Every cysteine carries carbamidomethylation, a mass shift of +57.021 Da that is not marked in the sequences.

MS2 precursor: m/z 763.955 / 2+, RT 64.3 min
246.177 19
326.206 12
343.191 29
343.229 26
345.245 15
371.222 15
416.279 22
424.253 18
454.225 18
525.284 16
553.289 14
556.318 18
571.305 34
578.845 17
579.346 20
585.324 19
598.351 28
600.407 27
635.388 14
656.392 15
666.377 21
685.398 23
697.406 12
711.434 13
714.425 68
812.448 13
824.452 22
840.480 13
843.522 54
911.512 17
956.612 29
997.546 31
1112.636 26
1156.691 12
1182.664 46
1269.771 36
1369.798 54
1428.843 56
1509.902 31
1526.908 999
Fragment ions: y2+ = 246.18; a4+ = 343.23; y3+ = 345.25; b4+ = 371.22; y4+ = 416.28; b5-H2O+ = 424.25; b6-H2O+ = 553.29; b11++ = 556.32; b6+ = 571.31; y11++ = 578.85; y11++ iso1 = 579.35; y6+ = 600.41; y12++ = 635.39; b7-H2O+ = 666.38; y7-H2O+ = 697.41; y14++ = 714.43; y8+ = 843.52; y9+ = 956.61; y11+ = 1156.69; b12+ = 1182.66; y12+ = 1269.77; p+ = 1526.91
Call: VGTLAELKDALAVVK 0.99
Chemical formula: C69H123N17O21
Calculated mass: 1525.9079 Da
Share of listed intensity explained: 78%
Cleavages seen: 9 of 14
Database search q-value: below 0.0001
Residues the ladder does not order: G2-T3, A5-E6, K8-D9, A10-L11, V14-K15

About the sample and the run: Protease used: trypsin.